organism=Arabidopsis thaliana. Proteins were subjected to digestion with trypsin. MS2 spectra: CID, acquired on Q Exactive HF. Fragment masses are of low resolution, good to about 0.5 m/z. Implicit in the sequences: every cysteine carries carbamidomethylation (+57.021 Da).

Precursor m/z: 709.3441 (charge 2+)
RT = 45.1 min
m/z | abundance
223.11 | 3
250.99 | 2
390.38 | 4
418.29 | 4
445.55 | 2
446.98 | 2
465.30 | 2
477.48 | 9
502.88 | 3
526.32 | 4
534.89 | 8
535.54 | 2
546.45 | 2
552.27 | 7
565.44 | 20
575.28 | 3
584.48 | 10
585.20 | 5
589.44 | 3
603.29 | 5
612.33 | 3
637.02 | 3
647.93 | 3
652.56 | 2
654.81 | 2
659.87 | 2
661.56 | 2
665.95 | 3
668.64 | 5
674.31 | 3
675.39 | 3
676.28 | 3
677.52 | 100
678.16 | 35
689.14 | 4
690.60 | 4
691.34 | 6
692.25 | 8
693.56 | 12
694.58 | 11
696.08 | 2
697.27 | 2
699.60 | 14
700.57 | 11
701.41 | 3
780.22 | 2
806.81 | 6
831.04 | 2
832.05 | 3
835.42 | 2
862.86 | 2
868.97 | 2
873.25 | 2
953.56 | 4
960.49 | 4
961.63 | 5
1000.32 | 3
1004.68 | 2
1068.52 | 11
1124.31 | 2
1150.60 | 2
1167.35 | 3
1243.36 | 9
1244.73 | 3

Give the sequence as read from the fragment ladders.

The precursor ion at m/z 709.3441 carries charge 2+, so its neutral mass is 1416.674 Da.

y ions: C-terminus first, starting mass water plus a proton (19.018):
y? 418.29: +399.27 = an unassigned stretch
y? 565.44: +147.15 = F
y? 693.56: +128.12 = K/Q
y? 953.56: +260.00 = possibly E + M, or F + L/I, or L/I + M(+15.99), or P + Y (order not shown)
y? 1068.52: +114.96 = D
From the final y ion to the whole peptide (MH+): 349.16 = possibly W + Y (order not shown)

The b-ion series, read from the N-terminus, with a start of 1.007 (one proton):
b2 250.99: +249.98 = possibly H + L/I, or S + Y (order not shown)
b4 465.30: +214.31 = possibly D + V, or L/I + T (order not shown)
b5 612.33: +147.03 = maybe F, or M(+15.99)
b? 1243.36: +631.03 = an unassigned stretch
From: last b ion; to: whole peptide (MH+ - H2O); difference: 156.31 = R

Joining the ladders at b 250.99 and y 1068.52: 99.18 = V
Joining the ladders at b 612.33 and y 693.56: 112.80 = L/I
Joining the ladders at b 1243.36 and y 418.29: 242.96 = possibly D + K/Q, or E + N, or G + W, or R + S (order not shown)

Putting the steps together: <249.98>VD<147.03>L(K/Q)F<242.96>R. This is not a full sequence. L is written for L/I.

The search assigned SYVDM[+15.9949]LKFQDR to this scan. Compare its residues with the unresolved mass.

Gap 249.98 -> SY (250.095)
Gap 147.03 -> M[+15.9949] (147.035)
Gap 242.96 -> QD (243.086)
Total: 1416.671 Da calculated, 1416.674 Da from the precursor.

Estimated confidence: 99%
Marked peaks: y3 (418.29), y4 (565.44), y5 (693.56), y7 (953.56), y7^2+ (477.48), y8 (1068.52), y8^2+ (534.89), y9^2+ (584.48), y10^2+ (665.95), b2 (250.99), b4 (465.30), b5 (612.33), b10 (1243.36), a2 (223.11)